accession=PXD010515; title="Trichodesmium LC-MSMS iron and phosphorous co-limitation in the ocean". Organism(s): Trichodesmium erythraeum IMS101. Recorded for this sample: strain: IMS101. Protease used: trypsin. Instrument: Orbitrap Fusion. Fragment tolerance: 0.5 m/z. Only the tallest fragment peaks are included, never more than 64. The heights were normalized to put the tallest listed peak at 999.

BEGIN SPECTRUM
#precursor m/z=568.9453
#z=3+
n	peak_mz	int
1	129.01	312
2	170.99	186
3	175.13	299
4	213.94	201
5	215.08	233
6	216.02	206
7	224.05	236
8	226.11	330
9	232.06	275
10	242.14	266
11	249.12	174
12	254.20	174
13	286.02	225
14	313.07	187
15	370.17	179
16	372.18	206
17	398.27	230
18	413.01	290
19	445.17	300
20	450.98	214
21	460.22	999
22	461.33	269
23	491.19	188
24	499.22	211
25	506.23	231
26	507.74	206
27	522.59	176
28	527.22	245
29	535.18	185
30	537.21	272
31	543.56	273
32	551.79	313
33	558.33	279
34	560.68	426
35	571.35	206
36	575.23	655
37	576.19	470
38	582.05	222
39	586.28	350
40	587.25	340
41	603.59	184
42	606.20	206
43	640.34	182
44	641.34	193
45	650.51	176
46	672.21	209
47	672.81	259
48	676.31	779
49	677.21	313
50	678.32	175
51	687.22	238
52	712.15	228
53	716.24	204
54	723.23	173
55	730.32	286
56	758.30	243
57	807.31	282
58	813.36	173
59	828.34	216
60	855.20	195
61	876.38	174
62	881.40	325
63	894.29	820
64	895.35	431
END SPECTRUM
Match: KLSAGEPQSMTDVEGR 0.99
Calculated mass: 1703.8148 Da | Explained intensity: 40% | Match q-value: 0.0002 | Protein: Cna B-type (Tery_3498, Q10YT6) | Organism: Trichodesmium erythraeum | Order not shown by the fragments: K1-L2, S3-E6, P7-Q8
Peak assignments: 175.13: y1; 232.06: y2; 460.22: y4; 575.23: y5; 676.31: y6; 807.31: y7; 894.29: y8; 560.68: y10++; 242.14: b2; 586.28: b6; 672.81: b13++; 215.08: y2-NH3; 506.23: b10-H2O++; 372.18: a4; 461.33: y4 M+1; 677.21: y6 M+1; 895.35: y8 M+1